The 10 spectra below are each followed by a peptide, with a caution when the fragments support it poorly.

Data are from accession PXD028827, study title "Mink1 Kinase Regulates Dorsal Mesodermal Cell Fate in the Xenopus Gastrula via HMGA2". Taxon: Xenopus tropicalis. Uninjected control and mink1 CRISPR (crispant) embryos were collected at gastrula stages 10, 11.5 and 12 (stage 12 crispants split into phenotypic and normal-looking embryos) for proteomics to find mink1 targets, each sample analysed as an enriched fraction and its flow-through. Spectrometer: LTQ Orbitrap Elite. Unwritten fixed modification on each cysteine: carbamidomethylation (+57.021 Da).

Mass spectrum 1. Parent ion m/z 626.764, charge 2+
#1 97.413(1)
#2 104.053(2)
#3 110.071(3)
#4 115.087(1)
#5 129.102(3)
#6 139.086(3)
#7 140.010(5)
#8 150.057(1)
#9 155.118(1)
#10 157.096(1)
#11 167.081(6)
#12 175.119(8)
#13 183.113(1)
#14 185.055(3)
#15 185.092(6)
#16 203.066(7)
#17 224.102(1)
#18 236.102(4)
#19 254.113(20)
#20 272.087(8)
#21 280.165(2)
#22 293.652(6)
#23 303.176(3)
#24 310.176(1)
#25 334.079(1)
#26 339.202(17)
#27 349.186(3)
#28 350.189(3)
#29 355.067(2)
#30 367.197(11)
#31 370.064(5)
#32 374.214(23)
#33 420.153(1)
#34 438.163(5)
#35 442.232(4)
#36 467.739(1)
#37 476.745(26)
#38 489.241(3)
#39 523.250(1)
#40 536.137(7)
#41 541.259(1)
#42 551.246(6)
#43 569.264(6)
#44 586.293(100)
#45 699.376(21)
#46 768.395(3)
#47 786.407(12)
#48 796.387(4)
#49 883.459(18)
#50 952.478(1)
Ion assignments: 157.10: int(PS-CO); 167.08: int(PS-H2O); 175.12: y(1); 185.06: b(2)-H2O; 185.09: int(PS); 203.07: b(2); 272.09: b(3)-H3PO4; 293.65: y(5)++; 303.18: y(2); 350.19: y(6)++; 370.06: b(3); 374.21: y(3); 442.23: y(8)++; 476.75: y(9)-H3PO4++; 489.24: y(4); 536.14: b(5)-H2O; 586.29: y(5); 699.38: y(6); 768.40: y(7)-H2O; 786.41: y(7); 883.46: y(8); 952.48: y(9)-H3PO4
Leading candidate: SDS[Phospho]PSLPDAQR (99%)
Theoretical neutral mass: 1251.5133 Da
Cleavages seen: 9 of 10

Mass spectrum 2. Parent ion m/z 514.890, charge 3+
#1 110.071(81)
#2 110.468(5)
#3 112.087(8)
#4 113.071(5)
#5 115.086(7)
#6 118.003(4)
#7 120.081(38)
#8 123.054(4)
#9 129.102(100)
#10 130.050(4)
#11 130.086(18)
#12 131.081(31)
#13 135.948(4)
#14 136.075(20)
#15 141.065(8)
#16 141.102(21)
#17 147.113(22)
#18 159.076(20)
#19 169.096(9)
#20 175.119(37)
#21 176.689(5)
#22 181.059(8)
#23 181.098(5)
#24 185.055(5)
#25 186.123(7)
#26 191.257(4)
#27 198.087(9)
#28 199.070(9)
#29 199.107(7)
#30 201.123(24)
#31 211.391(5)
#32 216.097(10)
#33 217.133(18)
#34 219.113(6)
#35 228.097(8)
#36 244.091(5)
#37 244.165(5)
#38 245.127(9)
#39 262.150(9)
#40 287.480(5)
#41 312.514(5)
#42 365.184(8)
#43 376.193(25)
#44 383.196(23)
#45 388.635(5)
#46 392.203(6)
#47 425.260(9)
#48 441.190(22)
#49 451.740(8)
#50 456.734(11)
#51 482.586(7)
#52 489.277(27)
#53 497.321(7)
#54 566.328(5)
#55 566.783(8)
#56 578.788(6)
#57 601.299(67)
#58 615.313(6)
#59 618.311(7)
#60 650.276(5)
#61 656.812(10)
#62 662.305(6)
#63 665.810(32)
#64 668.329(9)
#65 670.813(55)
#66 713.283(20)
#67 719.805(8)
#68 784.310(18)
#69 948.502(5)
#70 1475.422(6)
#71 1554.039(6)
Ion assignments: 112.09: immonium R-NH3; 175.12: y(1); 216.10: a(2); 244.09: b(2); 245.13: y(2)-NH3; 262.15: y(2); 365.18: y(6)-NH3++; 376.19: y(3); 451.74: y(7)++; 489.28: y(4); 566.78: y(9)++; 601.30: y(5)-NH3; 618.31: y(5); 650.28: y(10)++; 665.81: y(11)-H3PO4++
Leading candidate: NES[Phospho]TERQELNSR (95%)
Theoretical neutral mass: 1541.6471 Da
Cleavages seen: 8 of 11

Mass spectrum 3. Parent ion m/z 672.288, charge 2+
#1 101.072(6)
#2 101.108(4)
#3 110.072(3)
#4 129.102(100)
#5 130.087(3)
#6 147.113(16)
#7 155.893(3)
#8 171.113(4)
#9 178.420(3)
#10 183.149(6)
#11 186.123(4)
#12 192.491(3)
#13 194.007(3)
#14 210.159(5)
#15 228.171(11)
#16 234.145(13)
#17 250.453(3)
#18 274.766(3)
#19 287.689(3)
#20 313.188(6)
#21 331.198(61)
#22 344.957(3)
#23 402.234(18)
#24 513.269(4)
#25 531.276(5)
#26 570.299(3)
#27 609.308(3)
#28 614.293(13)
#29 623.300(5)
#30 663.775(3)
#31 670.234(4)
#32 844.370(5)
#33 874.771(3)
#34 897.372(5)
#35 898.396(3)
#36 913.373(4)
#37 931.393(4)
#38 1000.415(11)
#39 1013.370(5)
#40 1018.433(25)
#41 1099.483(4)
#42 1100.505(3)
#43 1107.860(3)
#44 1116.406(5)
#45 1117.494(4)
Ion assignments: 101.11: a(1); 129.10: y(1)-H2O; 130.09: y(1)-NH3; 147.11: y(1); 210.16: b(2)-H2O; 228.17: b(2); 234.15: y(2); 313.19: y(3)-H2O; 331.20: y(3); 402.23: y(4); 513.27: y(5)-H2O; 531.28: y(5); 623.30: precursor-H3PO4++; 663.78: precursor-NH3++; 844.37: b(8)-H3PO4; 931.39: y(9)-H3PO4; 1018.43: y(10)-H3PO4; 1099.48: b(11)-H3PO4; 1116.41: y(10); 1117.49: y(11)-H3PO4
Leading candidate: KVSS[Phospho]SEDEAPSK (45%) or KVSSS[Phospho]EDEAPSK (40%) or KVS[Phospho]SSEDEAPSK (10%)
The peaks do not settle the modification site.

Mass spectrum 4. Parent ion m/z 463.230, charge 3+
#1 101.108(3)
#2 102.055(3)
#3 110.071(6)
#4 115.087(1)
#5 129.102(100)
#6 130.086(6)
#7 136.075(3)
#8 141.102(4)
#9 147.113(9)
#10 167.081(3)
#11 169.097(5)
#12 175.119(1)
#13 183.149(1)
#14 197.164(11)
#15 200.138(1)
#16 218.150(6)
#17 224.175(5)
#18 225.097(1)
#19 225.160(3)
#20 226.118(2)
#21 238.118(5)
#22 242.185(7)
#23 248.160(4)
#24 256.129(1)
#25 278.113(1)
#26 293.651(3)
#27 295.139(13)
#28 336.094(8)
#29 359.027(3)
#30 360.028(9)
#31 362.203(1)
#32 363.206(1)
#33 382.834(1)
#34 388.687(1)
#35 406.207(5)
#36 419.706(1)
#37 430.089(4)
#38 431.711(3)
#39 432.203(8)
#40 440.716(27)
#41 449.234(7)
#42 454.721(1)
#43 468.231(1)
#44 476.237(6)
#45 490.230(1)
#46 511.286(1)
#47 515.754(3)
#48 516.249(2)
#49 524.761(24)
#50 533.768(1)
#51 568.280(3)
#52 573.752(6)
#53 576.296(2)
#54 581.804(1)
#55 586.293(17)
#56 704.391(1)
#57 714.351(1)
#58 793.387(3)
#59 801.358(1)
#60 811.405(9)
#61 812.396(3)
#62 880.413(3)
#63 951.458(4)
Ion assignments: 101.11: a(1); 110.07: immonium H; 129.10: y(1)-H2O; 130.09: y(1)-NH3; 141.10: int(PA-CO); 147.11: y(1); 169.10: int(PA); 224.18: b(2)-H2O; 225.10: int(HS); 225.16: b(2)-NH3; 226.12: int(PQ); 242.19: b(2); 248.16: y(2); 293.65: y(5)++; 336.09: int(PAS[Phospho]); 362.20: y(3); 382.83: y(10)+++; 406.21: y(7)++; 440.72: y(8)-H3PO4++; 449.23: y(4); 476.24: y(9)-H3PO4++; 524.76: y(10)-H3PO4++; 568.28: y(5)-H2O; 573.75: y(10)++; 586.29: y(5); 714.35: y(6); 793.39: y(7)-H2O; 811.41: y(7); 812.40: y(7) 13C; 951.46: y(9)-H3PO4
Leading candidate: KLPAS[Phospho]PQHSNTK (99%)
Theoretical neutral mass: 1386.6657 Da
Cleavages seen: 8 of 11

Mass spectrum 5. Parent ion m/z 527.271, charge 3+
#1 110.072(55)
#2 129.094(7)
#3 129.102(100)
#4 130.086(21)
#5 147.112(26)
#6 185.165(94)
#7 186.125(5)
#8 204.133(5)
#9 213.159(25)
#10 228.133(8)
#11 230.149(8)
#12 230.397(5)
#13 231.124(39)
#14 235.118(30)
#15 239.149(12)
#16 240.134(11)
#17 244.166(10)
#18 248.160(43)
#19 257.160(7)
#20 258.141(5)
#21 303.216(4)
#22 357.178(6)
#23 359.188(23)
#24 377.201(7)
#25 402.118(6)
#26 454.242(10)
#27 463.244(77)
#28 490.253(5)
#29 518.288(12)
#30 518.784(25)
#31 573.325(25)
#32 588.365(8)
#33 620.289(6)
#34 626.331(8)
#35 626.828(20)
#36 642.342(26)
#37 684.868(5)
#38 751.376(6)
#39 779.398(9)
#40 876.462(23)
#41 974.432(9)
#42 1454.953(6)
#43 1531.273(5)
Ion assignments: 110.07: immonium H; 129.10: y(1)-H2O; 130.09: y(1)-NH3; 147.11: y(1); 185.17: a(2); 213.16: b(2); 228.13: int(VQ); 230.15: y(2)-H2O; 235.12: int(HP); 248.16: y(2); 257.16: int(QK); 359.19: y(3)-H2O; 377.20: y(3); 402.12: int(PHS[Phospho]); 573.33: y(5); 588.37: b(5)-H2O; 620.29: y(10)++; 642.34: y(6)-H3PO4; 684.87: y(12)-H3PO4++; 779.40: y(7)-H3PO4; 876.46: y(8)-H3PO4; 974.43: y(8)
Leading candidate: IVQKHPHS[Phospho]PVETK (99%)
Theoretical neutral mass: 1578.7919 Da
Cleavages seen: 7 of 12

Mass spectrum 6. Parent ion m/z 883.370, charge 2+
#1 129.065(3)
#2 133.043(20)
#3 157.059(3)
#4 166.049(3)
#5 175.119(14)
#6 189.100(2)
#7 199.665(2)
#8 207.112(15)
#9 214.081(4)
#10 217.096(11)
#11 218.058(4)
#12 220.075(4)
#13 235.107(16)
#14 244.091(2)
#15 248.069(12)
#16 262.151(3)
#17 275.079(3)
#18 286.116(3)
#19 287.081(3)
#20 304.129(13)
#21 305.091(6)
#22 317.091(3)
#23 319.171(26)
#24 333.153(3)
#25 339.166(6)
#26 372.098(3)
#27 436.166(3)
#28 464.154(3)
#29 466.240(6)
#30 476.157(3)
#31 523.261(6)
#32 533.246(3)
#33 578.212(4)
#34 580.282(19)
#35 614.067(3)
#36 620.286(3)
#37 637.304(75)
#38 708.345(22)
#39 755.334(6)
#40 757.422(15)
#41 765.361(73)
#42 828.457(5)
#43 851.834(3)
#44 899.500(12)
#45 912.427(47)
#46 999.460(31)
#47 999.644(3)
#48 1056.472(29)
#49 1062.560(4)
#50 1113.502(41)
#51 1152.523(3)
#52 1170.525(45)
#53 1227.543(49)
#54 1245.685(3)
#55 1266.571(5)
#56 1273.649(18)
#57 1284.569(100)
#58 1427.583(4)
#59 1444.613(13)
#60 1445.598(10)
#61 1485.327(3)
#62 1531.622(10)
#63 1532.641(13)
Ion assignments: no ion series assigned
Leading candidate: none found

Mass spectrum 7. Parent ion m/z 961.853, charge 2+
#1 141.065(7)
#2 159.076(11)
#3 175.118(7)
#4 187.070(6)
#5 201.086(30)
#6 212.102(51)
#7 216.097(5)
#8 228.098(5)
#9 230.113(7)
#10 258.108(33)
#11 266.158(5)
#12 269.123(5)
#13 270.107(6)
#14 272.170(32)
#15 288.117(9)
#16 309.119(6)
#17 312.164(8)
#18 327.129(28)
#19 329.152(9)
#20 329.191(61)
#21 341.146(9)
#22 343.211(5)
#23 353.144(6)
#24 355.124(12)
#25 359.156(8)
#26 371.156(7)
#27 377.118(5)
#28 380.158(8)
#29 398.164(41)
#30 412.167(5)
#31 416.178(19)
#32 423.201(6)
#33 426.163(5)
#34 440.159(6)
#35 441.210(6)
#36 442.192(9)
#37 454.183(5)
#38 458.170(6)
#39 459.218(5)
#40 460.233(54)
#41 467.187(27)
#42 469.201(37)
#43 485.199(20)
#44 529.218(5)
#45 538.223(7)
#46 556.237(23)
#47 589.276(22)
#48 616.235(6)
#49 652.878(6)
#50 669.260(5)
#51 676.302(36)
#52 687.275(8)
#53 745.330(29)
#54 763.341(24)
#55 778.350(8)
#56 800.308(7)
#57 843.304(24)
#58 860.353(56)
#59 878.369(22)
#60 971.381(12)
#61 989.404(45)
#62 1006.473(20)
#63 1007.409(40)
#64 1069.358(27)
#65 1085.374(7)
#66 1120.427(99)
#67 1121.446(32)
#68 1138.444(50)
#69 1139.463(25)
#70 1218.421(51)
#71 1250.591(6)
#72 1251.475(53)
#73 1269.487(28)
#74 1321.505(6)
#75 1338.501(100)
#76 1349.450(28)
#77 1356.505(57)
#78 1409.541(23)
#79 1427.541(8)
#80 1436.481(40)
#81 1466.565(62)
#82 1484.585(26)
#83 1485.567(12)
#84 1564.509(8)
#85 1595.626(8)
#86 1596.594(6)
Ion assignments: 141.07: b(2)-H2O; 159.08: b(2); 175.12: y(1); 187.07: int(EG); 201.09: int(AE); 212.10: b(3)-H2O; 216.10: int(GAS); 230.11: b(3); 258.11: int(AEG); 270.11: int(SAE-H2O); 272.17: y(2); 288.12: int(SAE); 312.16: y(3)-NH3; 329.19: y(3); 341.15: b(4)-H2O; 359.16: b(4); 398.16: b(5)-H2O; 416.18: b(5); 460.23: y(4); 469.20: b(6)-H2O; 556.24: b(7)-H2O; 589.28: y(5); 676.30: y(6); 687.28: b(8)-H2O; 745.33: y(7)-H3PO4; 843.30: y(7); 860.35: y(8)-H3PO4; 989.40: y(9)-H3PO4; 1069.36: y(9)-H2O; 1120.43: y(10)-H3PO4; 1121.45: y(10)-H3PO4 13C; 1218.42: y(10); 1251.48: y(11)-H3PO4; 1338.50: y(12)-H3PO4; 1349.45: y(11); 1409.54: y(13)-H3PO4; 1436.48: y(12); 1466.57: y(14)-H3PO4; 1595.63: y(15)-H3PO4
Leading candidate: ASAEGASMMEDS[Phospho]SEMGPR (95%) or ASAEGASMMEDSS[Phospho]EMGPR (5%)
The peaks do not settle the modification site.
Theoretical neutral mass: 1921.6893 Da
Cleavages seen: 14 of 17

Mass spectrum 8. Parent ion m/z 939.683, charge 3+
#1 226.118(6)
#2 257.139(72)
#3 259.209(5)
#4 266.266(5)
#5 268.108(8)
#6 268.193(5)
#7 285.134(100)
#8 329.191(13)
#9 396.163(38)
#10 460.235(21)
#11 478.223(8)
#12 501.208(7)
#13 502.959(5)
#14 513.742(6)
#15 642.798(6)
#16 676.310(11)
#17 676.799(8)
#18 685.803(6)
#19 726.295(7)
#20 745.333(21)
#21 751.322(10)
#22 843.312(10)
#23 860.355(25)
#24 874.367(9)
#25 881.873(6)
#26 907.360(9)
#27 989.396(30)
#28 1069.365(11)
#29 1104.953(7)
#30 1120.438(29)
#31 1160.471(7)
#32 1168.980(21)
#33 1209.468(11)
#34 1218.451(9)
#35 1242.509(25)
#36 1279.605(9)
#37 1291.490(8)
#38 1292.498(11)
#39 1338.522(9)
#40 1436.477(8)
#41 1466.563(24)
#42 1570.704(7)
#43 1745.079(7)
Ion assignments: 257.14: a(2); 285.13: b(2); 329.19: y(3); 396.16: b(3)-H2O; 460.24: y(4); 478.22: b(9)-H3PO4++; 501.21: b(4); 513.74: b(10)-H3PO4++; 676.31: y(6); 685.80: b(14)-H3PO4++; 726.30: b(14)-NH3++; 745.33: y(7)-H3PO4; 751.32: b(15)-H3PO4++; 843.31: y(7); 860.36: y(8)-H3PO4; 989.40: y(9)-H3PO4; 1069.37: y(9)-H2O; 1120.44: y(10)-H3PO4; 1218.45: y(10); 1291.49: y(24)-H3PO4++; 1292.50: b(12)-H2O; 1338.52: y(12)-H3PO4; 1436.48: y(12); 1466.56: y(14)-H3PO4
Leading candidate: HFESTGRAS[Phospho]AEGASMMEDS[Phospho]SEMGPR (55%) or HFEST[Phospho]GRASAEGASMMEDS[Phospho]SEMGPR (25%) or HFES[Phospho]TGRASAEGASMMEDS[Phospho]SEMGPR (10%) or HFESTGRAS[Phospho]AEGASMMEDSS[Phospho]EMGPR (5%)
The peaks do not settle the modification site.

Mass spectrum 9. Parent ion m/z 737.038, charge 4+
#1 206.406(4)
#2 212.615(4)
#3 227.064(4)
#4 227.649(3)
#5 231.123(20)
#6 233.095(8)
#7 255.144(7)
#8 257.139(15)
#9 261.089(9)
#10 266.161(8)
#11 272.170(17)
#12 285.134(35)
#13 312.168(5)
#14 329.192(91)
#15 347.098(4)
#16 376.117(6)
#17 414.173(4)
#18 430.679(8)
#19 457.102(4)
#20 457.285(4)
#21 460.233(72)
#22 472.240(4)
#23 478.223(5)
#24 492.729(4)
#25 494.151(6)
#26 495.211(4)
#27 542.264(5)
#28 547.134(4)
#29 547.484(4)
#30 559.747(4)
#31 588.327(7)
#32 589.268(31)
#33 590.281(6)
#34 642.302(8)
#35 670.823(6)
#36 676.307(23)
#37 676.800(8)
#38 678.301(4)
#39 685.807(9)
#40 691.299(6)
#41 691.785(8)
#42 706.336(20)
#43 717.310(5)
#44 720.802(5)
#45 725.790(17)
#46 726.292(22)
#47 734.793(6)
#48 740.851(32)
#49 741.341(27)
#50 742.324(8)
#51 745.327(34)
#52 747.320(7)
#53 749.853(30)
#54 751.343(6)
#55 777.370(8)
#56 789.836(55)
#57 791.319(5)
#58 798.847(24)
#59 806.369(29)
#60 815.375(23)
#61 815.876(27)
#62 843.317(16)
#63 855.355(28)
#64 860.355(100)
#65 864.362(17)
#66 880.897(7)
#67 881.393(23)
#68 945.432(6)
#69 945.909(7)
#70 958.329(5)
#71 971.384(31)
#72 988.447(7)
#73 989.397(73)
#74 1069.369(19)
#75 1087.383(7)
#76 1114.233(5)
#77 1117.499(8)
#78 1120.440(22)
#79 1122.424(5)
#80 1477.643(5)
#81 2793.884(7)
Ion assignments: 233.10: int(ME-CO); 255.14: y(2)-NH3; 257.14: int(HF-CO); 261.09: int(ME); 266.16: b(2); 272.17: y(2); 285.13: int(HF); 312.17: y(3)-NH3; 329.19: y(3); 376.12: int(MED); 414.17: int(HFE); 430.68: y(8)-H3PO4++; 460.23: y(4); 472.24: b(8)++; 495.21: y(9)-H3PO4++; 542.26: b(4); 589.27: y(5); 590.28: y(5) 13C; 642.30: b(12)-H3PO4++; 670.82: b(13)-H3PO4++; 676.31: y(6); 691.30: b(12)++; 706.34: b(14)-H3PO4++; 745.33: y(7)-H3PO4; 749.85: b(15)-H3PO4++; 789.84: b(15)-H2O++; 798.85: b(15)++; 815.38: b(16)-H3PO4++; 815.88: b(16)-H3PO4++ 13C; 843.32: y(7); 855.36: b(16)-H2O++; 860.36: y(8)-H3PO4; 864.36: b(16)++; 880.90: b(17)-H3PO4++; 958.33: y(8); 989.40: y(9)-H3PO4; 1069.37: y(9)-H2O; 1087.38: y(9); 1120.44: y(10)-H3PO4
Leading candidate: KHFESTGRAS[Phospho]AEGASMMEDS[Phospho]SEMGPR (80%) or KHFES[Phospho]TGRASAEGASMMEDS[Phospho]SEMGPR (10%)
The peaks do not settle the modification site.

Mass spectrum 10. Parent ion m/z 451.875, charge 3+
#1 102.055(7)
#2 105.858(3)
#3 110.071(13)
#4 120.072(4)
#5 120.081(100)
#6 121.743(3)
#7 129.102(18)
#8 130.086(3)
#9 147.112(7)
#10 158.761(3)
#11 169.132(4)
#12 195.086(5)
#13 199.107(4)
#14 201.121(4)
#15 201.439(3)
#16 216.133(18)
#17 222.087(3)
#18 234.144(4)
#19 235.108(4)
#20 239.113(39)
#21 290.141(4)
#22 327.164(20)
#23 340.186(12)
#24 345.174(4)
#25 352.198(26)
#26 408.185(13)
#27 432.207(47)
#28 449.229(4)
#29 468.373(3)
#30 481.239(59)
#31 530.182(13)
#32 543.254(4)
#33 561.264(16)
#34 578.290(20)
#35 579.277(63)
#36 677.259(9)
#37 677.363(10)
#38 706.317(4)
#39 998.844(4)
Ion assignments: 102.06: immonium E; 110.07: immonium H; 120.08: immonium F; 129.10: y(1)-H2O; 130.09: y(1)-NH3; 147.11: y(1); 216.13: y(2)-H2O; 234.14: y(2); 239.11: b(2); 290.14: y(5)-H3PO4++; 340.19: int(IEP); 345.17: y(3)-H2O; 352.20: b(3); 432.21: y(4)-H3PO4; 481.24: b(4); 530.18: y(4); 578.29: b(5); 579.28: y(5)-H3PO4; 677.26: y(5); 677.36: b(6)
Leading candidate: THIEPVFS[Phospho]ESK (95%)
Theoretical neutral mass: 1352.6013 Da
Cleavages seen: 8 of 10